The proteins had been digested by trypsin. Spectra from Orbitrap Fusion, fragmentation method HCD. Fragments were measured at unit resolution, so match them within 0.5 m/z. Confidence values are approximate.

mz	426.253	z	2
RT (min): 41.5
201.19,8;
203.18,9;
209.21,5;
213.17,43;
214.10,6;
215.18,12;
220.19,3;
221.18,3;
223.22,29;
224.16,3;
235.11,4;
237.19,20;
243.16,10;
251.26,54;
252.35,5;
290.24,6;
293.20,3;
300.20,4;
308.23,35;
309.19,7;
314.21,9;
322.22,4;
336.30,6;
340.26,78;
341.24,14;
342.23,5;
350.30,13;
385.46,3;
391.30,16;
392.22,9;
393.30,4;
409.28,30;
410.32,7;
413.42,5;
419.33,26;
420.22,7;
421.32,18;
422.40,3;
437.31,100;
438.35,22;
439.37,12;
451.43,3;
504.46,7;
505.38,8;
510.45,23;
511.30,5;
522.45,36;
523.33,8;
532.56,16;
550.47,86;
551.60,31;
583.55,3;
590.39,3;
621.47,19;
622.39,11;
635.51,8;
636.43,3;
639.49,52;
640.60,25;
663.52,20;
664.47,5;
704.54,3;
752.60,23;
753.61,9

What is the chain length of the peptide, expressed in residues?
8 residues.

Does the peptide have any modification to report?
No reportable modification.

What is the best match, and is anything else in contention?
VLEAVHIA - 0.99

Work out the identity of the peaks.
203.18 y2
213.17 b2
340.26 y3
413.42 b4
439.37 y4
510.45 y5
511.30 y5 isotope
621.47 y6-H2O or a6
639.49 y6
640.60 y6 isotope
752.60 y7
753.61 y7 isotope